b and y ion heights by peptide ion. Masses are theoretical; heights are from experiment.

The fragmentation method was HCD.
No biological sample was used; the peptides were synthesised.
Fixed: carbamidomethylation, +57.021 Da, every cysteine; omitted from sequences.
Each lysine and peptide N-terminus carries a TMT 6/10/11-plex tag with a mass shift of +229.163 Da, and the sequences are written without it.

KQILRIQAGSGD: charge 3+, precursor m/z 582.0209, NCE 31
134.0448|500 (y1)
191.0663|999 (y2)
278.0983|375 (y3)
294.2177|666 (b1^2+)
335.1198|167 (y4)
358.2470|520 (b2^2+)
406.1569|146 (y5)
414.7890|437 (b3^2+)
471.3311|271 (b4^2+)
534.2155|42 (y6)
549.3816|291 (b5^2+)
587.4281|42 (b1)
605.9236|187 (b6^2+)
647.2995|42 (y7)
669.9529|312 (b7^2+)
705.4715|187 (b8^2+)
733.9822|333 (b9^2+)
777.4982|500 (b10^2+)
803.4006|42 (y8)
806.0090|208 (b11^2+)
916.4847|167 (y9)
1029.5687|62 (y10)
1157.6273|83 (y11)

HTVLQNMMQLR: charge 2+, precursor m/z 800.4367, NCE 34
175.1190|460 (y1)
288.2030|140 (y2)
367.2291|789 (b1)
461.7690|430 (b6^2+)
468.2768|290 (b2)
527.2892|190 (b7^2+)
567.3452|250 (b3)
678.3426|80 (y5)
680.4293|310 (b4)
792.3855|300 (y6)
808.4879|200 (b5)
920.4441|280 (y7)
922.5308|180 (b6)
1033.5281|430 (y8)
1053.5713|140 (b7)
1132.5966|380 (y9)
1184.6117|140 (b8)
1233.6442|999 (y10)

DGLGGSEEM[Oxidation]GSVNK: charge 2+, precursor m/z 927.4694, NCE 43
345.1971|999 (b1)
376.2757|639 (y1)
402.2186|879 (b2)
490.3187|619 (y2)
515.3027|490 (b3)
572.3242|320 (b4)
589.3871|280 (y3)
629.3456|280 (b5)
676.4191|170 (y4)
716.3776|300 (b6)
733.4406|320 (y5)
845.4202|460 (b7)
974.4628|340 (b8)

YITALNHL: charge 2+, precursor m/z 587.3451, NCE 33
269.1608|539 (y2)
383.2037|120 (y3)
393.2336|160 (b1)
506.3176|110 (b2)
521.7978|390 (b7^2+)
607.3653|150 (b3)
668.3726|20 (y6)
678.4024|450 (b4)
791.4865|549 (b5)
905.5294|999 (b6)